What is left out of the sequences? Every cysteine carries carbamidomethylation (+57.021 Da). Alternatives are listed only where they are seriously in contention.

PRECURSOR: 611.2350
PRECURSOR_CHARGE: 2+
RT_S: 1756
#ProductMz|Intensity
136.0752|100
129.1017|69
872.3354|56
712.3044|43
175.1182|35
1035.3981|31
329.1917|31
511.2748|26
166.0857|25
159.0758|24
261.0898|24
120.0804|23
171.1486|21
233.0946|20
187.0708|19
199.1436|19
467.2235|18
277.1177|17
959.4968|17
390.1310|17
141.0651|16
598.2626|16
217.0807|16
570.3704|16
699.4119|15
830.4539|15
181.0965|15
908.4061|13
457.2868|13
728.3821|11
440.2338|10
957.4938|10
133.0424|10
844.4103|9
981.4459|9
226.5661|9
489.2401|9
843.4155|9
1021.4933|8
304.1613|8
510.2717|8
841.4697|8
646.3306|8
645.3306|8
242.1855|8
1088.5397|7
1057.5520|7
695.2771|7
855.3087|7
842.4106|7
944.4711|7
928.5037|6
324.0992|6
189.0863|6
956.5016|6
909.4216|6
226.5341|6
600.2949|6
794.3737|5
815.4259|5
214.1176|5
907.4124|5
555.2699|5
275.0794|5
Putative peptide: GEYCNMYER
Assignment confidence: confident
Competing matches: -
Modifications: only the fixed ones
Formula: C50H72N14O18S2
Precursor mass error: -2.9 ppm
Bonds covered: 7 of 8
Source protein: Chaperonin GroEL (groEL, H9U9J6)
Taxon: Fervidobacterium pennivorans
Order not fixed by the main ion series: G1-E2
Fragment ions: 133.0424 immonium C(cam), 136.0752 immonium Y, 159.0758 a(2), 175.1182 y(1), 187.0708 b(2), 304.1613 y(2), 467.2235 y(3), 598.2626 y(4), 695.2771 y(5)-NH3, 712.3044 y(5), 855.3087 y(6)-NH3, 872.3354 y(6), 1035.3981 y(7)

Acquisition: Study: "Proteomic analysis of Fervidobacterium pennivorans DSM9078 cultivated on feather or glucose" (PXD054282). The sample was sourced from Fervidobacterium pennivorans DSM 9078. Conditions of this sample: strain: DSM 9078; genome: CP003260. Digested with trypsin. What were the spectra measured on? Orbitrap Exploris 480.